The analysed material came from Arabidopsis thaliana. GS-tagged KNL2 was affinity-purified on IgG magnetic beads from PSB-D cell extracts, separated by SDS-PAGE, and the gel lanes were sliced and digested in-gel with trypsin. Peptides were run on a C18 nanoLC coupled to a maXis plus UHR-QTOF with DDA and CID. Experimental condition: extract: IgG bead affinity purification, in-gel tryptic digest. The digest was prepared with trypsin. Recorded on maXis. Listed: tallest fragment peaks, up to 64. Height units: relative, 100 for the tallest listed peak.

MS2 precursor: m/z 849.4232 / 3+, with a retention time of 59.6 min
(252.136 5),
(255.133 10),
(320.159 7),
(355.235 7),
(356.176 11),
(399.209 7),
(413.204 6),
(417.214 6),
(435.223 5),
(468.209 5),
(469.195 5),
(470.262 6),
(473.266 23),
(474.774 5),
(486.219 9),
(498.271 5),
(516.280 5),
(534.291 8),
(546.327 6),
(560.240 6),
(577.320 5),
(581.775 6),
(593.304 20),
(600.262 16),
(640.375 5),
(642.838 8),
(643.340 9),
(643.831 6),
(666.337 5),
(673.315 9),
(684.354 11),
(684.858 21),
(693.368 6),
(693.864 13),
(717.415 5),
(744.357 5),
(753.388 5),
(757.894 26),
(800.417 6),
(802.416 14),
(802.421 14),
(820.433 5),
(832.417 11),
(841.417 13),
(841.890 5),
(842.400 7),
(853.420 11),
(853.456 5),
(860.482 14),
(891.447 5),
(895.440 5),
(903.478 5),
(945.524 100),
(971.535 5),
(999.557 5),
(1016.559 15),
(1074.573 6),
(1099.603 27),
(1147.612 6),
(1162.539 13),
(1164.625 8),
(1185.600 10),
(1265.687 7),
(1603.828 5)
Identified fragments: 546.327 is y(5) | 860.482 is y(8) | 1074.573 is y(10) | 853.420 is y(16) 2+ | 355.235 is b(3) | 470.262 is b(4) | 640.375 is b(6) | 1185.600 is y(11)-NH3 | 593.304 is y(11)-NH3 2+
Match: LQLDLGNSATSEDQDVSNLANTLK
Conf.: probable, 90%
PTMs: none
Mass error: -1.2 ppm
Bond coverage: 7 of 23
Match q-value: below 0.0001
Neutral mass: 2545.248 Da
Residues the ladder does not order: L1-L3, L5-G6, N7-S8, A9-Q14, D15-V16, S17-L19, A20-K24